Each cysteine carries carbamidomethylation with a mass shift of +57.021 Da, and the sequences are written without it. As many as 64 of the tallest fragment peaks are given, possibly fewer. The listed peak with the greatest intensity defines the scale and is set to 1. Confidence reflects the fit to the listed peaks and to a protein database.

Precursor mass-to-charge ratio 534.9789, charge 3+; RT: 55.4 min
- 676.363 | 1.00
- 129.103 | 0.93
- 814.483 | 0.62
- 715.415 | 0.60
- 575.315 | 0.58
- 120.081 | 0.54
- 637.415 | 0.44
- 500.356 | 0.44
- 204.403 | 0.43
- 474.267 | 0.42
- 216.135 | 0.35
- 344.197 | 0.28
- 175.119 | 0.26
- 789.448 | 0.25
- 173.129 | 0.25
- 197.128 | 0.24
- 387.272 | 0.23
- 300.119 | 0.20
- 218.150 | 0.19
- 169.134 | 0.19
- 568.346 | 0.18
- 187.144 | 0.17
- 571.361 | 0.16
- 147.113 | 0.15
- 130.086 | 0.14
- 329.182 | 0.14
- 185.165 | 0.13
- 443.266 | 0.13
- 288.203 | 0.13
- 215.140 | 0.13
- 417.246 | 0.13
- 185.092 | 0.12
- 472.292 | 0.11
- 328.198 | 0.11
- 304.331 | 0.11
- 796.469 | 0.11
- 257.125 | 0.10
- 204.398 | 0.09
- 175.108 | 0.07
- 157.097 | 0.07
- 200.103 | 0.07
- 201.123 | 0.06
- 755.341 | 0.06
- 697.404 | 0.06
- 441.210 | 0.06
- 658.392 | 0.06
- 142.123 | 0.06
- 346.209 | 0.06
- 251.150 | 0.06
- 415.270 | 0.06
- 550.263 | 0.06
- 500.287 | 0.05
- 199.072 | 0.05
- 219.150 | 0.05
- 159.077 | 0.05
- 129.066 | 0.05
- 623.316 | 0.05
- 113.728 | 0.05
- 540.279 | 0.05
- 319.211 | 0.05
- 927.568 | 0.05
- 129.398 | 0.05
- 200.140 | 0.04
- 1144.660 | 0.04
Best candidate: GVSKPVFVITTGAQAK [0.99]
Formula: C73H123N19O21
Calculated mass: 1601.9141 Da
Precursor error: +0.5 ppm
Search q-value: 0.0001
Order taken from the database: G1-V2, S3-V6
Fragment ions:
- 120.081: immonium F
- 129.066: internal GA
- 129.103: a2
- 130.086: y1-NH3
- 147.113: y1
- 157.097: b2
- 159.077: internal TG
- 169.134: internal PV-CO
- 187.144: internal IT-CO
- 197.128: internal PV
- 200.103: internal AQ
- 200.140: y2-H2O
- 201.123: y2-NH3
- 215.140: internal IT
- 216.135: a3
- 218.150: y2
- 257.125: internal GAQ
- 328.198: y3-H2O
- 329.182: y3-NH3
- 344.197: internal PVF
- 346.209: y3
- 417.246: y4
- 443.266: internal PVFV
- 472.292: internal KPVF
- 474.267: y5
- 568.346: b6
- 575.315: y6
- 676.363: y7
- 697.404: b7-H2O
- 715.415: b7
- 789.448: y8
- 796.469: b8-H2O
- 814.483: b8
- 927.568: b9

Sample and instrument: Enzymatic digestion was performed using trypsin. The mass spectrometer used for acquisition was Q Exactive.